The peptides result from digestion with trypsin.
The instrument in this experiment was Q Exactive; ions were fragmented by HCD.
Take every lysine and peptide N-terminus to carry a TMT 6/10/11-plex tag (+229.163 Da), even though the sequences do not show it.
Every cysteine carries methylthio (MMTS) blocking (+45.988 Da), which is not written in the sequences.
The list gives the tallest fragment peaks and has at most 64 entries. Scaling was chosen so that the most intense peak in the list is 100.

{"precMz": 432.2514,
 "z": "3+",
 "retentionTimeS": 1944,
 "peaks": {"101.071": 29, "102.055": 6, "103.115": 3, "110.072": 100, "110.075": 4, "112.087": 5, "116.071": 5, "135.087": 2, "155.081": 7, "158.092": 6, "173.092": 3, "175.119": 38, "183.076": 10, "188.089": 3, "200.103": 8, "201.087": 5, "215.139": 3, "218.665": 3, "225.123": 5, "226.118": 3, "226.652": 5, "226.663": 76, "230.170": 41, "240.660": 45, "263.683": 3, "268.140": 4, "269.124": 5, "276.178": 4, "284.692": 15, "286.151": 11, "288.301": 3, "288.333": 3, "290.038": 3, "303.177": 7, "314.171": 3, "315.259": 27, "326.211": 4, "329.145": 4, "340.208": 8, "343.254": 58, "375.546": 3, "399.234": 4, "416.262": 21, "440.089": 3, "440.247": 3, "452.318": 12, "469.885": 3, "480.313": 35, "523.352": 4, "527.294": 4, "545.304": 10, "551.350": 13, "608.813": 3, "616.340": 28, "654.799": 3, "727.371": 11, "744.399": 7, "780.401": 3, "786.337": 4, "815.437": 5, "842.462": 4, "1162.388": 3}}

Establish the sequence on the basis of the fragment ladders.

The precursor, m/z 432.2514 with charge state 3+, has neutral mass 1293.732 Da.

In the y series, reading runs from the C-terminus and begins at water plus a proton (19.018):
y1 175.119: +156.101 = R
y2 303.177: +128.058 = Q
y3 416.262: +113.085 = L/I
y4 545.304: +129.042 = E
y5 616.340: +71.036 = A
y6 744.399: +128.059 = Q
y7 815.437: +71.038 = A
Mass difference, last y ion to MH+: 479.30 = a gap that could be H + L/I, after taking off the terminal +229.16

Take a proton (1.007) as the start and read the b series from the N-terminus:
b1 343.254: +342.247 = L/I with the terminal +229.16
b2 480.313: +137.059 = H
b3 551.350: +71.037 = A

The matching sequence is LHAQAELQR, which has a calculated mass of 1293.736 Da. Note that the steps do not separate L from I.

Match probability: 99%
Identified fragments: 175.119 y1, 303.177 y2, 416.262 y3, 545.304 y4, 616.340 y5, 744.399 y6, 815.437 y7, 343.254 b1, 480.313 b2, 240.660 b2++, 551.350 b3, 276.178 b3++, 340.208 b4++, 440.247 b6++, 158.092 y1-NH3, 286.151 y2-NH3, 399.234 y3-NH3, 527.294 y4-H2O, 727.371 y6-NH3, 315.259 a1, 452.318 a2, 523.352 a3, 173.092 int AE-CO, 183.076 int AE-H2O, 200.103 int AQ, 201.087 int AE, 314.171 int AEL, 329.145 int QAE, 101.071 immonium Q, 102.055 immonium E, 110.072 immonium H, 112.087 immonium R-NH3, 230.170 intact tag